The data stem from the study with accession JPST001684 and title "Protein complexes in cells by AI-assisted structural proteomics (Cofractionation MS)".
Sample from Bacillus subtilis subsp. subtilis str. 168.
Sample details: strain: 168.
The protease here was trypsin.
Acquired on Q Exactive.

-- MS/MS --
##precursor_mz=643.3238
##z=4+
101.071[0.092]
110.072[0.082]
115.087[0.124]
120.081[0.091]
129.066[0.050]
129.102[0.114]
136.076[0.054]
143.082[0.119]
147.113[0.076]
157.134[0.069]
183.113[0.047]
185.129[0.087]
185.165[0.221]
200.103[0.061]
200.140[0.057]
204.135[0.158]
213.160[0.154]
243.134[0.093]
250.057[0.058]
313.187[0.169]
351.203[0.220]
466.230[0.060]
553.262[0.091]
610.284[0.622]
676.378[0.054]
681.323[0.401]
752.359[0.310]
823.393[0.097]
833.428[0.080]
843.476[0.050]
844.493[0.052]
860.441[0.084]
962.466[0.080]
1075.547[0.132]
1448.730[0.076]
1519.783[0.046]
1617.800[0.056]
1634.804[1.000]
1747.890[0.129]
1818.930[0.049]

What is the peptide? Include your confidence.
IAQLEEKHEQLEADIAAAGSDFGK - high, 99%

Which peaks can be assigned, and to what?
101.071 [Q immonium], 110.072 [H immonium], 115.087 [int. AA-CO], 120.081 [F immonium], 129.066 [int. AG], 129.102 [y1-H2O], 143.082 [int. AA], 147.113 [y1], 157.134 [a2], 185.129 [b2], 200.103 [int. AQ], 204.135 [y2], 243.134 [int. LE], 313.187 [b3], 351.203 [y3], 466.230 [y4], 553.262 [y5], 610.284 [y6], 681.323 [y7], 752.359 [y8], 823.393 [y9], 1448.730 [b12], 1519.783 [b13], 1634.804 [b14], 1747.890 [b15], 1818.930 [b16]